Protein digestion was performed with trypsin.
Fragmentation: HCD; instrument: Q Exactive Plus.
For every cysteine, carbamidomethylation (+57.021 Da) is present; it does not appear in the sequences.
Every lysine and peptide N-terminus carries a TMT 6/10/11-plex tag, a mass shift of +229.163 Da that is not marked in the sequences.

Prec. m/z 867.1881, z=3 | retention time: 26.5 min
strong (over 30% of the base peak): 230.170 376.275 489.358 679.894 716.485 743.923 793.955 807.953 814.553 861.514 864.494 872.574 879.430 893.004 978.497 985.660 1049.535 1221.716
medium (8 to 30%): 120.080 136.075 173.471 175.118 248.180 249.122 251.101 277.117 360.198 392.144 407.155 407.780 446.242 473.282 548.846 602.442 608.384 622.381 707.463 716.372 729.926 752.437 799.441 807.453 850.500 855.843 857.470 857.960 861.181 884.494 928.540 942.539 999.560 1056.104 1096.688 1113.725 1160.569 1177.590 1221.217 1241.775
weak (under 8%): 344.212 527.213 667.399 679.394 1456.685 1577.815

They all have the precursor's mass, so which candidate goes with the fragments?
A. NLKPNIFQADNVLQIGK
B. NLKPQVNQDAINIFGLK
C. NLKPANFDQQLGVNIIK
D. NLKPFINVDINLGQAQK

C, i.e. NLKPANFDQQLGVNIIK. The number of matched b and y ions is 4 for A, 6 for B, 23 for C and 4 for D.

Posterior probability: 99%
Marked peaks: 807.953: b10 2+; 679.894: b8 2+; 872.574: y6; 716.485: y4; 893.004: b12 2+; 376.275: y1; 743.923: b9 2+; 864.494: b11 2+; 489.358: y2; 861.514: parent-NH3 3+; 230.170: whole tag; 814.553: b3; 985.660: y7; 120.080: immonium F; 752.437: y11 2+; 999.560: b14 2+; 942.539: b13 2+; 407.780: b3 2+; 602.442: y3; 548.846: b6 2+; 799.441: b10-NH3 2+; 861.181: parent-H2O 3+; 1241.775: y9; 1096.688: b6; 1113.725: y8; 1056.104: b15 2+; 622.381: b7 2+; 884.494: b12-NH3 2+; 344.212: b1